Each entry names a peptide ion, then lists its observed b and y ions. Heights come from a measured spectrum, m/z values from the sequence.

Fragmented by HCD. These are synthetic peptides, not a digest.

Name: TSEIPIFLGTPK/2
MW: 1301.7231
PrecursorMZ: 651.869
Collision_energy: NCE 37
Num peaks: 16
147.113 7 y1+
189.087 56 b2+
244.166 67 y2+
318.130 100 b3+
345.213 18 y3+
388.239 1 y7++
402.235 20 y4+
431.214 4 b4+
436.766 13 y8++
515.319 21 y5+
662.387 36 y6+
775.471 9 y7+
872.524 94 y8+
985.608 6 y9+
1114.651 3 y10+
1201.683 1 y11+

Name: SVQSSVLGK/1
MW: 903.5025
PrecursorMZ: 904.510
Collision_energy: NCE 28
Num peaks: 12
147.113 20 y1+
187.108 21 b2+
315.166 59 b3+
317.218 100 y3+
402.198 37 b4+
416.287 50 y4+
489.230 28 b5+
503.319 35 y5+
588.299 45 b6+
590.351 68 y6+
701.383 59 b7+
718.409 85 y7+

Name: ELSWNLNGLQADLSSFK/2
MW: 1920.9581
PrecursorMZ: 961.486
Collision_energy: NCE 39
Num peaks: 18
147.113 34 y1+
243.134 41 b2+
294.181 55 y2+
330.166 28 b3+
381.213 56 y3+
468.245 100 y4+
516.245 4 b4+
581.329 81 y5+
630.288 5 b5+
696.356 47 y6+
743.372 4 b6+
767.393 58 y7+
895.452 34 y8+
1008.536 12 y9+
1065.557 39 y10+
1179.600 37 y11+
1292.684 15 y12+
1406.727 13 y13+

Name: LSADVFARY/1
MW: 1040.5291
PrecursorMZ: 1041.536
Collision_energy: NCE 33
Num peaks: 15
182.081 1 y1+
201.123 4 b2+
272.160 1 b3+
338.182 5 y2+
387.187 21 b4+
409.219 5 y3+
486.256 10 b5+
556.288 7 y4+
633.324 5 b6+
655.356 100 y5+
704.361 3 b7+
770.383 4 y6+
841.420 3 y7+
860.462 18 b8+
928.452 2 y8+

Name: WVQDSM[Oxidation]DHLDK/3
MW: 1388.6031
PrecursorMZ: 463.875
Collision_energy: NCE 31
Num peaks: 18
147.113 80 y1+
256.645 13 y4++
262.140 100 y2+
286.155 39 b2+
314.158 5 y5++
375.224 50 y3+
387.676 11 y6++
431.192 49 y7++
488.706 45 y8++
512.283 40 y4+
552.735 34 y9++
602.269 43 y10++
627.310 50 y5+
774.345 15 y6+
861.377 47 y7+
878.335 7 b7+
976.404 96 y8+
1104.463 8 y9+

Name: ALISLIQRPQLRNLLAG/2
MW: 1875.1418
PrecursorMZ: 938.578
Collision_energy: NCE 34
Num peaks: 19
185.128 61 b2+
260.160 7 y3+
298.213 25 b3+
385.245 46 b4+
498.329 26 b5+
611.413 18 b6+
643.389 13 y6+
689.917 9 y12++
695.438 43 b12++
746.460 11 y13++
752.460 20 b13++
756.473 9 y7+
809.002 19 b14++
846.518 11 y15++
865.544 20 b15++
895.572 45 b8+
901.062 30 b16++
981.584 100 y9+
1137.685 9 y10+

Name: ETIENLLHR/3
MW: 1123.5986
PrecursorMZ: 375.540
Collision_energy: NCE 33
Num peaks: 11
156.593 4 y2++
175.119 100 y1+
213.135 6 y3++
269.677 4 y4++
312.178 76 y2+
326.698 8 y5++
391.219 9 y6++
425.262 75 y3+
538.346 31 y4+
652.389 35 y5+
781.432 38 y6+